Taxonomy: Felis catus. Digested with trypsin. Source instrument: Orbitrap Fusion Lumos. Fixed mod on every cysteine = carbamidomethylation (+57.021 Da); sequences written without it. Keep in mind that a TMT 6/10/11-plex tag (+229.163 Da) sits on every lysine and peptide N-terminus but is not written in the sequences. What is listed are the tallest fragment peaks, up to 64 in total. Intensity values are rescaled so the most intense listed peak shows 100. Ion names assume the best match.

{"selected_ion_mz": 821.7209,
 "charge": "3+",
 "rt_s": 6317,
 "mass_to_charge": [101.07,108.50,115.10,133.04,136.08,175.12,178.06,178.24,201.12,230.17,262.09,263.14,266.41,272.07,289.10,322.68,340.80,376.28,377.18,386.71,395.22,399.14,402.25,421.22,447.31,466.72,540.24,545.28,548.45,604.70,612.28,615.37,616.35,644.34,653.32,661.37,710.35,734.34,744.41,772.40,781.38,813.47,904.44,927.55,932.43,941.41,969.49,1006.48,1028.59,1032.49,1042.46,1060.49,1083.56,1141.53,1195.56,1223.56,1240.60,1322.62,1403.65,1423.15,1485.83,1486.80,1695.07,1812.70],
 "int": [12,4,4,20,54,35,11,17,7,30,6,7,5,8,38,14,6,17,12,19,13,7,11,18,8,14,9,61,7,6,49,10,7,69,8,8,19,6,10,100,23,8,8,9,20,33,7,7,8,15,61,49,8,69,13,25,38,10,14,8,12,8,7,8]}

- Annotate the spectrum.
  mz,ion
175.12,y1 +R
377.18,y3 +SD
540.24,y4 +Y
653.32,y5 +L
710.35,y6 +G
781.38,y7 +A
941.41,y8 +C
1042.46,y9 +T
1141.53,y10 +V
1240.60,y11 +V
1403.65,y12 +Y
545.28,b3 +GEE
644.34,b4 +V
772.40,b5 +Q
932.43,b6 +C
1060.49,b7 +Q
1223.56,b8 +Y
1322.62,b9 +V
612.28,y11-NH3^2
616.35,a4
744.41,a5
904.44,a6
1032.49,a7
1195.56,a8
201.12,VT internal
262.09,TC internal
263.14,YV internal
289.10,QC internal
101.07,imm(Q)
133.04,imm(C(cam))
136.08,imm(Y)
230.17,intact tag

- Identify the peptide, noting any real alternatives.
  GEEVQCQYVVTCAGLYSDR
Conf.: 99%

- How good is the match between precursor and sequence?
  From the calculated m/z, 821.7209, an error of 0.0 ppm follows.

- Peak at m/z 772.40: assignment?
  mz=772.40; ion=b5; description=the first 5 residues (GEEVQ), charge 1+